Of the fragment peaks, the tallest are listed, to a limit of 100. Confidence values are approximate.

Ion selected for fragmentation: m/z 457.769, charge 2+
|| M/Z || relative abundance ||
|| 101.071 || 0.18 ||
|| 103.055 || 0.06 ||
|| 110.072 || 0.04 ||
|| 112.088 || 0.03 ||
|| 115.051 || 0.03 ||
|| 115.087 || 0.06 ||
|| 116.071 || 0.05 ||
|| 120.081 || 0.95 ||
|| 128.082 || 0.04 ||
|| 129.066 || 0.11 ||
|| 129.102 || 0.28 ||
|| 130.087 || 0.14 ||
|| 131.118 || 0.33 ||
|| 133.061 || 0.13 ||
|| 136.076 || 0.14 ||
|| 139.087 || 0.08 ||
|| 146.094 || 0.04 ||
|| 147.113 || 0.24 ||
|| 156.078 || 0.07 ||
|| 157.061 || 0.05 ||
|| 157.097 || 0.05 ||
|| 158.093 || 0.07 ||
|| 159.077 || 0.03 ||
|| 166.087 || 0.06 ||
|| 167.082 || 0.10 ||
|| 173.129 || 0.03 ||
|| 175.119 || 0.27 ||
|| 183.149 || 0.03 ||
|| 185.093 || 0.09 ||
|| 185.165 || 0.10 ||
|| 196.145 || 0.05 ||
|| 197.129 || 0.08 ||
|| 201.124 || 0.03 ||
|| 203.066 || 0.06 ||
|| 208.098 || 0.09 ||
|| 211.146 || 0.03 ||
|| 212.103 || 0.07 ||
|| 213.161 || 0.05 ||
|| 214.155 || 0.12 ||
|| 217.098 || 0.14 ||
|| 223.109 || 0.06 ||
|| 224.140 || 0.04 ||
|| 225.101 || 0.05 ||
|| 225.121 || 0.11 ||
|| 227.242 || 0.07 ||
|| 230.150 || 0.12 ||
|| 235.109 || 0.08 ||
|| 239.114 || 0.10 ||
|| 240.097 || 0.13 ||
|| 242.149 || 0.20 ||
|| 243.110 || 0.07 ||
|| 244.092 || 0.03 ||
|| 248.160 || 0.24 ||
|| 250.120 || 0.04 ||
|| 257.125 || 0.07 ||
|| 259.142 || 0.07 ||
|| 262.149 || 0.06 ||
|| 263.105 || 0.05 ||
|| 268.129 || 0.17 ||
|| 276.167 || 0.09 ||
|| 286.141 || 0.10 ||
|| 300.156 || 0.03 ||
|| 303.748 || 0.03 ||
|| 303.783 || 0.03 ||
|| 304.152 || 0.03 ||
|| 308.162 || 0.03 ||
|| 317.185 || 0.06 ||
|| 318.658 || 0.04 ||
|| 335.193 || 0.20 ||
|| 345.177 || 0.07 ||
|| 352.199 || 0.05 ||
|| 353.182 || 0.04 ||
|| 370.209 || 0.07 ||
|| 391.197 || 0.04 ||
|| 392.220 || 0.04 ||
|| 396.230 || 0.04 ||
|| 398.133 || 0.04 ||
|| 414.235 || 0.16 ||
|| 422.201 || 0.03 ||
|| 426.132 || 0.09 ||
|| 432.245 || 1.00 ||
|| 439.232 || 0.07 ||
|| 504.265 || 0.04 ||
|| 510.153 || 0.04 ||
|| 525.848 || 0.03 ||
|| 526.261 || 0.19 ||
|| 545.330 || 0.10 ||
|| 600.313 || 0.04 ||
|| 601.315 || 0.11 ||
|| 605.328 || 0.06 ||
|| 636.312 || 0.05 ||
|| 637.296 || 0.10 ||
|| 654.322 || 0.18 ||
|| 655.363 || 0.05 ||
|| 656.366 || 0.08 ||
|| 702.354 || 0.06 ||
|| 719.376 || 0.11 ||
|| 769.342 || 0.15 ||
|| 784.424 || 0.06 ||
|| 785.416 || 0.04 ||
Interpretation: IQQIPSTK [high, 99%]
Molecular formula: C40H71N11O13 | Explained intensity: 37% | Precursor neutral mass: 913.523 Da
Explained peaks:
101.071,immonium Q
129.102,y1-H2O+
130.087,y1-NH3+
147.113,y1+
214.155,a2+
224.140,b2-H2O+
225.121,b2-NH3+
230.150,y2-H2O+
242.149,b2+
248.160,y2+
268.129,int(PST-H2O)
286.141,int(PST)
317.185,y3-H2O+
335.193,y3+
352.199,b3-H2O+
353.182,b3-NH3+
370.209,b3+
392.220,y7-H2O++
414.235,y4-H2O+
432.245,y4+
545.330,y5+
656.366,y6-NH3+
784.424,y7-NH3+

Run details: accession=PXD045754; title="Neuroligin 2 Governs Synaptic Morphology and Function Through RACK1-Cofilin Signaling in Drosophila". The sample is from Drosophila melanogaster. The peptides result from digestion with trypsin. Spectra were recorded on Q Exactive using HCD fragmentation.